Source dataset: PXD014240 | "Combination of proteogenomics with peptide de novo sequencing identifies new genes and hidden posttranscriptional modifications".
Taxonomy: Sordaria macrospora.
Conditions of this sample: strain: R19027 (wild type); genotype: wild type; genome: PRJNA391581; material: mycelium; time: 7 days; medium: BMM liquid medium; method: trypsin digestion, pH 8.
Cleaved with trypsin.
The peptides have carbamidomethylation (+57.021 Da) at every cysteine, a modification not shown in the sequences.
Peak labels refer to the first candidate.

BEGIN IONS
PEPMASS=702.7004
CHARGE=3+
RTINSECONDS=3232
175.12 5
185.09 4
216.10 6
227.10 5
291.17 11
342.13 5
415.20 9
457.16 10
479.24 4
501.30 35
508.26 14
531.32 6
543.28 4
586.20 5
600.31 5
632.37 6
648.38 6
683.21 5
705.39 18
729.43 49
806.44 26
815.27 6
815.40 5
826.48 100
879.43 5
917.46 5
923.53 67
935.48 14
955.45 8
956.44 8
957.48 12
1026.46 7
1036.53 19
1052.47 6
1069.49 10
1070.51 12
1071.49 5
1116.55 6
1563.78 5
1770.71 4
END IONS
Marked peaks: y3 (291.17); b5 (415.20); b9^2+ (479.24); y5 (501.30); b6 (543.28); y7 (705.39); y8 (806.44); y9-18 (917.46); y9 (935.48); b9 (957.48); y10 (1036.53); y14 (1563.78)
Proposed peptide: AASQGKPVW[Dioxidation]ITETGFPLSGK [85%]
Error: +0.0 ppm; Explained intensity: 30%; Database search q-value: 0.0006; From protein: Probable glucan endo-1,3-beta-glucosidase eglC (SMACR_00971, A0A8S8ZLF7); Residues: 233-252; Order not shown by the fragments: A1-G5, P7-W9, G14-F15, P16-L17, S18-K20